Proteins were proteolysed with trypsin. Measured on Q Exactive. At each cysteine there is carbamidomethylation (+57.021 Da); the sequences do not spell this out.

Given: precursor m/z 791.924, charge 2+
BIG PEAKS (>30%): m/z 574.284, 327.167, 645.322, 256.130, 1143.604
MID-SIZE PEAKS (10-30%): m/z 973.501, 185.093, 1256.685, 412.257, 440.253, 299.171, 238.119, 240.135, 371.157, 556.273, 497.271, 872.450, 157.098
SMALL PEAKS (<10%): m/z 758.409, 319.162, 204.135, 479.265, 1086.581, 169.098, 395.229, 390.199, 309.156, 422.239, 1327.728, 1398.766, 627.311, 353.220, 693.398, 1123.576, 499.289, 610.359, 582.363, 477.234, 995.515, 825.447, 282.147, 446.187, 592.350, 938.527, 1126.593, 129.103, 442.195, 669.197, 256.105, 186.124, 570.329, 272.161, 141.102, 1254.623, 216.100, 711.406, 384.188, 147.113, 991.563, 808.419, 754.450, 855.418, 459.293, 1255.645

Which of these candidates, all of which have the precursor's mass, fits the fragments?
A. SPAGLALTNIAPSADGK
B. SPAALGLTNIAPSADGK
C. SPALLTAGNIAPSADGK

The peptide is SPAALGLTNIAPSADGK (B). How many b and y ions match? 20 for A, 24 for B and 16 for C.

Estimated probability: 99%
Peaks accounted for: {"147.11": "y1", "204.14": "y2", "319.16": "y3", "390.20": "y4", "477.23": "y5", "574.28": "y6", "645.32": "y7", "758.41": "y8", "872.45": "y9", "973.50": "y10", "1086.58": "y11", "1143.60": "y12", "1256.69": "y13", "1327.73": "y14", "1398.77": "y15", "185.09": "b2", "256.13": "b3", "327.17": "b4", "440.25": "b5", "497.27": "b6", "610.36": "b7", "711.41": "b8", "825.45": "b9", "938.53": "b10", "129.10": "y1-H2O", "186.12": "y2-H2O", "556.27": "y6-H2O", "627.31": "y7-H2O", "855.42": "y9-NH3", "238.12": "b3-H2O", "309.16": "b4-H2O", "422.24": "b5-H2O", "479.27": "b6-H2O", "592.35": "b7-H2O", "693.40": "b8-H2O", "808.42": "b9-NH3", "991.56": "b11-H2O", "157.10": "a2", "299.17": "a4", "412.26": "a5", "582.36": "a7", "141.10": "internal PA-CO", "169.10": "internal PA", "216.10": "internal TN", "240.14": "internal PAA", "272.16": "internal GLT", "353.22": "internal PAAL", "371.16": "internal PSAD"}